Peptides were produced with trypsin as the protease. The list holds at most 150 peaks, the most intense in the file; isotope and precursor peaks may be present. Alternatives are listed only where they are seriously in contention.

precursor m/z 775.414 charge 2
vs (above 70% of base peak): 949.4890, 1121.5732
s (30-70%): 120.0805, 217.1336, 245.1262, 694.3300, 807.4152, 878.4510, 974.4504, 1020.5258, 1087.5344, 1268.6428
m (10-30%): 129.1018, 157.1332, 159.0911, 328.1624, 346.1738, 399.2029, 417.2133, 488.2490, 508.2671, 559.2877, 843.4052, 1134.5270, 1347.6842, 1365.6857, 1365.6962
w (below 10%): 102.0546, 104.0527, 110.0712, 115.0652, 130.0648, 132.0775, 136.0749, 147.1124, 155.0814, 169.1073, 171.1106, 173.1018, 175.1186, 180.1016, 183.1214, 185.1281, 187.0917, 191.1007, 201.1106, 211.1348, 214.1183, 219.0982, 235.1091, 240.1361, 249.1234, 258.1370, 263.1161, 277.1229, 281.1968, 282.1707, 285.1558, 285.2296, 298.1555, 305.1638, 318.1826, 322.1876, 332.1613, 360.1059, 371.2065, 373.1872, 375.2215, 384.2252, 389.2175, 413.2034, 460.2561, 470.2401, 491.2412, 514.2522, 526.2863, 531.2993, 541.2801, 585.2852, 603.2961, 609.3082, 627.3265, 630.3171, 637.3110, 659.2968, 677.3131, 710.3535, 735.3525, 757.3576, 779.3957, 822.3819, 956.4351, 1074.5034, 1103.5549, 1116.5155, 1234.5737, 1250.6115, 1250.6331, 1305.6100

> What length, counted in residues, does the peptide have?
Residues: 14.

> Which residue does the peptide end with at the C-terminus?
It is arginine (R).

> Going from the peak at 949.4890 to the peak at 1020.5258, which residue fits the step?
The residue matching the gap of 71.0368 is alanine (A), residue mass 71.0371.

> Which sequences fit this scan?
#1 IAPFTAAAIGEWFR, very high, 99%

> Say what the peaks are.
y_1 at 175.1186, y_2 at 322.1876, y_3 at 508.2671, y_4 at 637.3110, y_5 at 694.3300, y_6 at 807.4152, y_7 at 878.4510, y_8 at 949.4890, y_9 at 1020.5258, y_10 at 1121.5732, y_11 at 1268.6428, y_12 at 1365.6962, b_2 at 185.1281, y_2-NH3 at 305.1638, y_3-NH3 at 491.2412, y_10-H2O at 1103.5549, y_11-H2O at 1250.6331, y_12-H2O at 1347.6842, y_13-NH3^2+ at 710.3535, a_2 at 157.1332, int AAA at 214.1183, int PF-CO at 217.1336, int PF at 245.1262, int FT at 249.1234, int PFT at 346.1738, int APFT at 417.2133, int PFTAA at 488.2490, int PFTAAA at 559.2877, immonium E at 102.0546, immonium F at 120.0805, immonium W at 159.0911

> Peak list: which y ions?
y1, y2, y3, y4, y5, y6, y7, y8, y9, y10, y11 and y12.

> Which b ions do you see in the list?
b2.